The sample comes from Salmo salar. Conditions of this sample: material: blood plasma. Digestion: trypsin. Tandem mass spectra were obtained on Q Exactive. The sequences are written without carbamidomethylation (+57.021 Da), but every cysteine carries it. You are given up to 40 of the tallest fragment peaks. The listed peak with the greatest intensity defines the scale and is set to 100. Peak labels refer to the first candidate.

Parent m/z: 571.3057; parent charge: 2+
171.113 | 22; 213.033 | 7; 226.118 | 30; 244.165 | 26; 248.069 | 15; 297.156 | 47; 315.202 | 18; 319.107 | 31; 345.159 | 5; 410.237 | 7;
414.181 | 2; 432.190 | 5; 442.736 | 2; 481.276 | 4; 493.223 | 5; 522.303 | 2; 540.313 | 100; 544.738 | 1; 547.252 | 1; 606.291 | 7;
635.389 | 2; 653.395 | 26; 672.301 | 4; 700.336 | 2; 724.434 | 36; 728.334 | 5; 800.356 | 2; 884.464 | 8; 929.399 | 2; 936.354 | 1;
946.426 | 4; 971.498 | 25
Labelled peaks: 244.165 = y2 | 315.202 = y3 | 540.313 = y5 | 653.395 = y6 | 724.434 = y7 | 884.464 = y8 | 442.736 = y8²⁺ | 971.498 = y9 | 171.113 = b2 | 226.118 = int(PQ) | 248.069 = int(SC) | 297.156 = int(PQA) | 319.107 = int(SCA) | 345.159 = int(CAL) | 410.237 = int(ALPQ) | 432.190 = int(SCAL)
Sequence: AVSCALPQAPK
ID confidence: firm, 99%
Modifications: only the fixed ones; Calculated monoisotopic mass: 1140.5961 Da; Mass error: +0.6 ppm; Share of listed intensity explained: 89%; Cleavages seen: 7 of 10; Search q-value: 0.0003